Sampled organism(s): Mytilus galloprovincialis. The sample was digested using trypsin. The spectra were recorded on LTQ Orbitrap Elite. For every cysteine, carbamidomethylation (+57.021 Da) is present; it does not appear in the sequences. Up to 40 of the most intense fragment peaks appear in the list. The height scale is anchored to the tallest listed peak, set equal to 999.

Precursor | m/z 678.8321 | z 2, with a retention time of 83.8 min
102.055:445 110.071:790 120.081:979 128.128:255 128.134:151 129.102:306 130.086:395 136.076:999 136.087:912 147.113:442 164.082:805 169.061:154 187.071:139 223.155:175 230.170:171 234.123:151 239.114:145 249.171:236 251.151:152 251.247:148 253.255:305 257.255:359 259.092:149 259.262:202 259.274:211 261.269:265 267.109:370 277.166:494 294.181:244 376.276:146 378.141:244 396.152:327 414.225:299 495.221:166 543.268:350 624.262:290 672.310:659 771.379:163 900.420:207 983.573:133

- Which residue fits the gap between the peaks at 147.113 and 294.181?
  Between the peaks lies a gap of 147.068, matching phenylalanine (F), for which the residue mass is 147.068.

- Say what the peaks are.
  {"immonium Y": 136.076, "immonium F": 120.081, "a_1": 136.087, "b_1": 164.082, "immonium H": 110.071, "b_5": 672.310, "b_2": 277.166, "immonium E": 102.055, "y_1": 147.113, "y_1-NH3": 130.086, "int(HE)": 267.109, "b_4": 543.268, "int(HEE)": 396.152, "y_1-H2O": 129.102, "b_3": 414.225, "y_2": 294.181, "int(HEE-H2O)": 378.141, "a_2": 249.171, "b_7": 900.420, "int(LH-CO)": 223.155, "int(HEEV)": 495.221, "b_6": 771.379, "int(LH)": 251.151, "int(EE)": 259.092, "int(HE-CO)": 239.114}

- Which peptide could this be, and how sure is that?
  (+26.02)-HLHEEVEYFK
Match probability: 85%

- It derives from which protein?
  C1q domain-containing protein (MGAL_10B028338, A0A8B6BQU4), residues 94 to 103 (shared; other genes: 2).

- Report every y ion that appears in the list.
  y1 and y2.